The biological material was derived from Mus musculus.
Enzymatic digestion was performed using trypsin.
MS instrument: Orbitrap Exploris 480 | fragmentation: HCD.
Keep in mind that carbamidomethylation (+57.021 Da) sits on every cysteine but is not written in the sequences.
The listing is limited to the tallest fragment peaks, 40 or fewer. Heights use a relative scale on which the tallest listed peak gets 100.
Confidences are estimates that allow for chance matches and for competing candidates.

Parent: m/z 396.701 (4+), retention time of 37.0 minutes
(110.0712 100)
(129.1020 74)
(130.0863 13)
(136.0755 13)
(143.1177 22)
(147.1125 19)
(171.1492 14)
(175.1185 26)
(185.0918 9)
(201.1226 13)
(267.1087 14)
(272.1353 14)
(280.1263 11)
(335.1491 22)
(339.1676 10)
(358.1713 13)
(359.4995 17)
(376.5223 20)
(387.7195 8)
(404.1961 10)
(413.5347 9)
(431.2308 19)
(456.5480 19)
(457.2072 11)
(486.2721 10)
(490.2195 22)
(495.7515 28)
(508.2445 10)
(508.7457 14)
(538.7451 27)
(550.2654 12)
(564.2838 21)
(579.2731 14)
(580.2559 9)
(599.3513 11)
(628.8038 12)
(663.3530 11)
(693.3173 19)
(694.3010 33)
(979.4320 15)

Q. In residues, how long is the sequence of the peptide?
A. Residue count: 13.

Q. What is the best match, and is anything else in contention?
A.
1) VVEEHESVEQSRR, 0.99

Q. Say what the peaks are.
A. 110.0712: imm. H; 495.7515: y8(2+); 175.1185: y1; 564.2838: y9(2+); 376.5223: y9(3+); 431.2308: y7(2+); 693.3173: y11(2+); 171.1492: a2; 628.8038: y10(2+); 387.7195: y6(2+)

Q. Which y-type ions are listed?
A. y1, y6, y7, y8, y9, y10 and y11.

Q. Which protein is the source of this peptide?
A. Ubiquitin carboxyl-terminal hydrolase 32 (Usp32, F8VPZ3), residues 1215 to 1227.

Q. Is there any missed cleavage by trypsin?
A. 1, namely after R12.